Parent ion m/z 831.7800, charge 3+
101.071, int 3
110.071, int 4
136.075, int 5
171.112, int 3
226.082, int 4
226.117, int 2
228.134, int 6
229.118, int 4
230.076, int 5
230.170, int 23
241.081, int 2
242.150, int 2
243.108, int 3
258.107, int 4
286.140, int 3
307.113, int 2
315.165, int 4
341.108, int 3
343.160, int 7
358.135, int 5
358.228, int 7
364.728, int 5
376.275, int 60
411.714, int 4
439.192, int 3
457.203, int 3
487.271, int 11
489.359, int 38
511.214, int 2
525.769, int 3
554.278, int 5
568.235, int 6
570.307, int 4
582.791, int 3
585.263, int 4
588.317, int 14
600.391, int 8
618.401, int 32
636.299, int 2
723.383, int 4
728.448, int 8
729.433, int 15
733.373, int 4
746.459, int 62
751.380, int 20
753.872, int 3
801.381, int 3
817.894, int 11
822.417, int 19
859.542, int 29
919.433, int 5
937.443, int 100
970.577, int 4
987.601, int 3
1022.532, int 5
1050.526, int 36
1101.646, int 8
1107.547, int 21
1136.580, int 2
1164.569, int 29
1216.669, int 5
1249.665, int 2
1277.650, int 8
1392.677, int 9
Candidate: [TMT6plex]-QETYADIGGLDNQIQEIK[TMT6plex]
Estimated confidence: 99%
Formula: C103[13C]8H179N25[15N]2O37 | Monoisotopic mass: 2492.3164 Da | Mass error: +0.7 ppm | Explained intensity: 90% | Backbone bonds with an ion: 17 of 17 | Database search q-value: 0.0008 | Precursor neutral mass: 2492.318 Da | Peptide ends: one end was not made by the enzyme
Identified fragments:
y1: 376.275
y2: 489.359
y3: 618.401
y4: 746.459
y5: 859.542
y6: 987.601
y7: 1101.646
y8: 1216.669
b1: 358.228
b2: 487.271
b3: 588.317
b4: 751.380
b5: 822.417
b6: 937.443
b7: 1050.526
b8: 1107.547
b9: 1164.569
b10: 1277.650
b11: 1392.677
y3-18: 600.391
y4-18: 728.448
y4-17: 729.433
y4-18^2: 364.728
y6-17: 970.577
b3-18: 570.307
b4-18: 733.373
b6-18: 919.433
a4: 723.383
a7: 1022.532
a9: 1136.580
a10: 1249.665
IG internal: 171.112
IGG internal: 228.134
DI internal: 229.118
DN internal: 230.076
QI internal: 242.150
NQ internal: 243.108
QE internal: 258.107
DIG internal: 286.140
LDN internal: 343.160
DNQ internal: 358.135
immonium Q: 101.071
immonium Y: 136.075
whole tag: 230.170

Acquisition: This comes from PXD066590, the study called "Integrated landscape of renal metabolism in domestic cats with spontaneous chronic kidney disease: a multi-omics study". Source organism: Felis catus. The sample: material: kidney cortex. The enzyme used for digestion was trypsin. These spectra were measured on Orbitrap Fusion Lumos.